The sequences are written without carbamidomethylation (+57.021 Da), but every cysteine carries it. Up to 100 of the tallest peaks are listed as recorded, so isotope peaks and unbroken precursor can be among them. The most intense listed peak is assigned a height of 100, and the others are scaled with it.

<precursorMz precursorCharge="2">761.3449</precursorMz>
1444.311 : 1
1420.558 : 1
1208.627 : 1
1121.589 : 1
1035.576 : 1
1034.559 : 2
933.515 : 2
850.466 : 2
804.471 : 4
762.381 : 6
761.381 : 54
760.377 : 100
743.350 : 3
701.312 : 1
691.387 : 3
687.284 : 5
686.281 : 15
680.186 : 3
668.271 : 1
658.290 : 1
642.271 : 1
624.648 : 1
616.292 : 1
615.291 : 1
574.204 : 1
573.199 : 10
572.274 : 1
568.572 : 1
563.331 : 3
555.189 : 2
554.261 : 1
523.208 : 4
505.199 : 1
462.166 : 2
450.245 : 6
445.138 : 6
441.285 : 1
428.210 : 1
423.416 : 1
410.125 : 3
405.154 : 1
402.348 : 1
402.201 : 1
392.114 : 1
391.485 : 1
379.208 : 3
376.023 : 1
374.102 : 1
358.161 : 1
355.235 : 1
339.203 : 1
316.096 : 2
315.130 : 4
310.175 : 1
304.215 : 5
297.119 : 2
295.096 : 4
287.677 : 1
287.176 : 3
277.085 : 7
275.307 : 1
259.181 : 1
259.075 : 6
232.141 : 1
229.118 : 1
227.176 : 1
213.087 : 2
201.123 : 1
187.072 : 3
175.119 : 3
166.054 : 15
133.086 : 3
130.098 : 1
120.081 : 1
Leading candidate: [-17.0265]-QM[+15.9949]GEQLLSILDEM[+15.9949] (secure)
Elemental formula: C63H104N14O25S2; Bonds covered: 9 of 12; Protein match: 3-isopropylmalate dehydrogenase (leuB, P73960); Protein positions: 350-362; Measured neutral mass: 1520.675 Da
Peak identities: {"166.054": "y1", "295.096": "y2", "410.125": "y3", "523.208": "y4", "259.075": "b2", "316.096": "b3", "445.138": "b4", "573.199": "b5", "686.281": "b6", "277.085": "y2-H2O", "392.114": "y3-H2O", "505.199": "y4-H2O", "555.189": "b5-H2O", "668.271": "b6-H2O", "658.290": "a6", "187.072": "int(GE)", "201.123": "int(LS)", "227.176": "int(LL)", "229.118": "int(LD)", "297.119": "int(GEQ-H2O)", "315.130": "int(GEQ)", "355.235": "int(QLL)", "358.161": "int(LDE)", "462.166": "int(M[+15.9949]GEQ)", "574.204": "b5 iso1", "687.284": "b6 iso1"}

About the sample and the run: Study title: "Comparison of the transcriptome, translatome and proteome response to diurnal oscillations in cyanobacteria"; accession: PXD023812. The material is from Synechocystis sp. PCC 6803 substr. GT-I. The sample: strain: PCC 6803 substrain GT-I; material: cells; medium: BG-11; setting: turbidostat photobioreactor, artificial day-night light regime, 7% CO2. Proteins were subjected to digestion with trypsin. These are HCD spectra acquired on Q Exactive HF.